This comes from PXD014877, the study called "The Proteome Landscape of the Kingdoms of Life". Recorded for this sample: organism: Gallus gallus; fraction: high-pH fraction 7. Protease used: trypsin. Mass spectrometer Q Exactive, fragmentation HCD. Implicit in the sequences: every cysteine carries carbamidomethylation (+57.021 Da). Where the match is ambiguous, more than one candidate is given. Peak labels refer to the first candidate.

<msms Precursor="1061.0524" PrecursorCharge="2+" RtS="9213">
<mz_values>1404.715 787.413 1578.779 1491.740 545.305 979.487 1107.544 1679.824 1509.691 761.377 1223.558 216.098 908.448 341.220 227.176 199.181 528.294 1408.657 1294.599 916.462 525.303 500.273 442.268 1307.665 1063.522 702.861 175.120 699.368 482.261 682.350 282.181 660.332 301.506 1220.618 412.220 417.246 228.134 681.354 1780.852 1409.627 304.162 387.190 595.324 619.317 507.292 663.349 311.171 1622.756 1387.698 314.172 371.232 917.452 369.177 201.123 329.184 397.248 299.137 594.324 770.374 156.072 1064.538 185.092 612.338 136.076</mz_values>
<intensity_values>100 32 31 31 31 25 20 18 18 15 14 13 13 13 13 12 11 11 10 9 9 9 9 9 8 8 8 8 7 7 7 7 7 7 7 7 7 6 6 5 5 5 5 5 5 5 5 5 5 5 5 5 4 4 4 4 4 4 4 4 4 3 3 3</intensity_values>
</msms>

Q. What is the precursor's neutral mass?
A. The expression (m/z − 1.00728) × 2 evaluates to 2120.090 Da.

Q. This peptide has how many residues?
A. Residues: 20.

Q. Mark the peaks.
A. 175.12 y1 +R | 304.16 y2 +E | 417.25 y3 +L | 545.31 y5 +GA | 660.33 y6 +D | 761.38 y7 +T | 908.45 y8 +F | 979.49 y9 +A | 1107.54 y10 +Q | 1307.67 y12 +SL | 1404.72 y13 +P | 702.86 y13++ | 1491.74 y14 +S | 1578.78 y15 +S | 1679.82 y16 +T | 227.18 b2 +IL | 341.22 b3 +N | 442.27 b4 +T | 1387.70 y13-NH3 | 525.30 b5-H2O | 612.34 b6-H2O | 699.37 b7-H2O | 199.18 a2 | 185.09 SP internal | 201.12 SL internal | 216.10 NT internal | 228.13 LN internal | 311.17 LNT-H2O internal | 314.17 ALE internal | 329.18 LNT internal

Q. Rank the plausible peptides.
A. ILNTTSSPSLQAFTDGALER
ID confidence: 90%

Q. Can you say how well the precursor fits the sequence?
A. From the calculated m/z, 1061.0448, an error of +7.2 ppm follows.

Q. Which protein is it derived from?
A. Ubiquitin associated and SH3 domain containing B (UBASH3B, A0A8V1ABG4, Gallus gallus), residues 352 to 371.

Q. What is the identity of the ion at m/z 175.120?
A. m/z 175.120 = y1; the last residue (R), charge 1+.